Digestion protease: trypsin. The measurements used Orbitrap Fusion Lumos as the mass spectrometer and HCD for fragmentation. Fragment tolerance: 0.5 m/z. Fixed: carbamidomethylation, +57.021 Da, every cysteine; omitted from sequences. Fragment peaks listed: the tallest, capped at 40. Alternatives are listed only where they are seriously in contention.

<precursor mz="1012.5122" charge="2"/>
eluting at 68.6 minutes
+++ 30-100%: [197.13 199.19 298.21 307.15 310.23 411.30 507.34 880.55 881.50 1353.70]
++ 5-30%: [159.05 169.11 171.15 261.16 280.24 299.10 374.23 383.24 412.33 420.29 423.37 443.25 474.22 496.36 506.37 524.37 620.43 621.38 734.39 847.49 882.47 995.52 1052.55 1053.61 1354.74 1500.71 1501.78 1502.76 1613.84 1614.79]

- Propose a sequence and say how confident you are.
  TPVILFGEDGDPYLSLCK, very strong

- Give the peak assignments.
  171.15 a2 | 199.19 b2 | 280.24 b3-H2O | 298.21 b3 | 307.15 y2 | 383.24 a4 | 411.30 b4 | 412.33 b4 isotope | 420.29 y3 | 496.36 a5 | 506.37 b5-H2O | 507.34 y4 | 524.37 b5 | 620.43 y5 | 880.55 y7 | 881.50 y7 isotope | 995.52 y8 | 1052.55 y9 | 1053.61 y9 isotope | 1353.70 y12 | 1354.74 y12 isotope | 1500.71 y13 | 1501.78 y13 isotope | 1613.84 y14 | 1614.79 y14 isotope

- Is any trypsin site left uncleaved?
  Zero.